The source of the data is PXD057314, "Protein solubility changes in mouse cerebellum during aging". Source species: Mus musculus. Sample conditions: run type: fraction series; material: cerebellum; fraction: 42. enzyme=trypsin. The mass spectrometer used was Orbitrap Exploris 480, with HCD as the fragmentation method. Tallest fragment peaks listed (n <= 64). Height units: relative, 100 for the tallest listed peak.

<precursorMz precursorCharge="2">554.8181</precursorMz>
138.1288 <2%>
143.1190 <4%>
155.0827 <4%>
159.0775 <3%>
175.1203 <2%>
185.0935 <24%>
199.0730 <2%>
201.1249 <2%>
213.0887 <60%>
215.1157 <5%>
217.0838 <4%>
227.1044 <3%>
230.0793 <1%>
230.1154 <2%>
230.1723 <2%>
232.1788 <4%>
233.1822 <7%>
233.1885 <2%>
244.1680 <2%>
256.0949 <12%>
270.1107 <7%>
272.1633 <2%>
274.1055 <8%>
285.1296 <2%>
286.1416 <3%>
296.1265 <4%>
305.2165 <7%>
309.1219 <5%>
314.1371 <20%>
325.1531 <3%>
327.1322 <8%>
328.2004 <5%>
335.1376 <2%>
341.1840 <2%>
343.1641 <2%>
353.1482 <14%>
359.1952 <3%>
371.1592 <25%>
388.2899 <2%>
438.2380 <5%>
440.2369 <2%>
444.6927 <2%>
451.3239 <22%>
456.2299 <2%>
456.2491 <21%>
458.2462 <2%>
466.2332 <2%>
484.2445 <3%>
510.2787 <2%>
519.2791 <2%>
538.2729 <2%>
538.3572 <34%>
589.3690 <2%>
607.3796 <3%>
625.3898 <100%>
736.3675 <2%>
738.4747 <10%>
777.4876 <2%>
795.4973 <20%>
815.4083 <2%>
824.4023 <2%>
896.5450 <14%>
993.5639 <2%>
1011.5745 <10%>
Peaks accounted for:
185.0935	b2
305.2165	tag ion
325.1531	b4-H2O
343.1641	b4
451.3239	y1
538.3572	y2
First choice: [Acetyl]-AASADLSK[TMTpro]
How sure: 98%
Also possible: none in contention
Modifications: acetylation on the N-terminus and a TMTpro tag on K8
Chemical formula: C41[13C]7H82N10[15N]2O17
Theoretical neutral mass: 1107.6096 Da
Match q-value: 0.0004
Protein: Kelch repeat and BTB domain-containing protein 8 (Kbtbd8, Q3UQV5)
Species: Mus musculus